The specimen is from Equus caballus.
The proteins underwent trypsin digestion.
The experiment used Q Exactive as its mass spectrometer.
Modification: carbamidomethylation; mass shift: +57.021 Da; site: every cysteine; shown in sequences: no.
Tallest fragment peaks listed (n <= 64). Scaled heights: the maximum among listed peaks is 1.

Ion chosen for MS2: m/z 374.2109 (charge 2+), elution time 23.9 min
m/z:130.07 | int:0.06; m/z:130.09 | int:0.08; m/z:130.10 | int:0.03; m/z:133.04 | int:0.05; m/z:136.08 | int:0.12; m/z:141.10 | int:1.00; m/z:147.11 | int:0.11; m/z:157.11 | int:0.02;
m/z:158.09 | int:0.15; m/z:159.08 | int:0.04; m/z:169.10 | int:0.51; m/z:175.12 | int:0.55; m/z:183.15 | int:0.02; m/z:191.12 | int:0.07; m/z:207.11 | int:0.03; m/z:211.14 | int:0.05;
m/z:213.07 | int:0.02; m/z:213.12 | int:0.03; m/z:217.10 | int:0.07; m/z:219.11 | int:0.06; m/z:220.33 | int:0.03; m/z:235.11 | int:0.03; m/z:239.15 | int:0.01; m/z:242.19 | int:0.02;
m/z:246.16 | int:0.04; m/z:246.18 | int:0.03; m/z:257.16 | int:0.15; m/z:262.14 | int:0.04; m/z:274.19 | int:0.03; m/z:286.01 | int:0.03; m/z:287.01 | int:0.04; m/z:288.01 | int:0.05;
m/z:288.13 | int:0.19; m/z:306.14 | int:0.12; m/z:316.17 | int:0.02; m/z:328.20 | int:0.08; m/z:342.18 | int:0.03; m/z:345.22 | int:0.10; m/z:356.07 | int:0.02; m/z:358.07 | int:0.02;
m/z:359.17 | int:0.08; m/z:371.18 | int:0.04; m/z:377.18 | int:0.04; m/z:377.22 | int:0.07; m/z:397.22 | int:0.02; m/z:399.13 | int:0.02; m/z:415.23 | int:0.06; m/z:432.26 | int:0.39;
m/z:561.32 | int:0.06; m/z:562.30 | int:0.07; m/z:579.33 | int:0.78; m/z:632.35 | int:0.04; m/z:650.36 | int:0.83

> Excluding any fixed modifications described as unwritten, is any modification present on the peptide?
No reportable modification.

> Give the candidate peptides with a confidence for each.
PAFSAVR (very high, 99%)

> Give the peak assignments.
a2 141.10, y6 650.36, y5 579.33, y1 175.12, b2 169.10, y4 432.26, internal AFS-H2O 288.13, y2-NH3 257.16, y1-NH3 158.09, internal AFS 306.14, y3 345.22, y3-NH3 328.20, internal FS-H2O 217.10, internal AF-CO 191.12, y5-NH3 562.30, y5-H2O 561.32, internal AF 219.11, y4-NH3 415.23, internal AFSA 377.18, y6-H2O 632.35, internal SA 159.08, internal FS-CO 207.11, y2 274.19, internal FS 235.11, b3 316.17, y1-H2O 157.11

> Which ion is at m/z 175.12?
Peak m/z 175.12 -> y1: the last residue (R), charge 1+.

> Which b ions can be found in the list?
b2 and b3.